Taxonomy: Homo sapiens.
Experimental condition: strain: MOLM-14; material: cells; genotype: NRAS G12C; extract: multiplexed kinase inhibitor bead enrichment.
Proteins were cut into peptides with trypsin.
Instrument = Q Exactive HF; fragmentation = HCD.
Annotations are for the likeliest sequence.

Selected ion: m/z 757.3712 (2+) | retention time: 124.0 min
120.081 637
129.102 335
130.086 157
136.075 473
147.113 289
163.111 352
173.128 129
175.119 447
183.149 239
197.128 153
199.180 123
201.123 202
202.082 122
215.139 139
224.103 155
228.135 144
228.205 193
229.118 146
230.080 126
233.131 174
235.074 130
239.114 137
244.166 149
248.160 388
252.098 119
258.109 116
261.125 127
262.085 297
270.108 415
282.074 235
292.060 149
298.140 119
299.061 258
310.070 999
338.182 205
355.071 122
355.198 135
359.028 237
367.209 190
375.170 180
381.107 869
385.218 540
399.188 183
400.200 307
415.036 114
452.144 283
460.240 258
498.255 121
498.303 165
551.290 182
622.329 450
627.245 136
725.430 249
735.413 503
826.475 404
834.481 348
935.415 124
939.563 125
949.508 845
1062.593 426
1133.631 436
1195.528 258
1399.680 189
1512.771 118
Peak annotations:
175.12  y1
338.18  y2
551.29  y4
622.33  y5
735.41  y6
834.48  y7
949.51  y8
1062.59  y9
1133.63  y10
310.07  b3
381.11  b4
452.14  b5
292.06  b3-H2O
282.07  a3
201.12  internal LD-CO
229.12  internal LD
136.08  immonium Y
Peptide: C(+47.98)SAAALDVLANVYR, probability 0.85
Molecular formula: C63H104N18O23S
Theoretical neutral mass: 1512.7242 Da
Source protein: Transportin-1 (TNPO1, Q92973)
Position in protein: 386-399
Taxon: Homo sapiens
Neutral mass: 1512.728 Da
Residues whose order the peaks leave open: C1-A3, N11-V12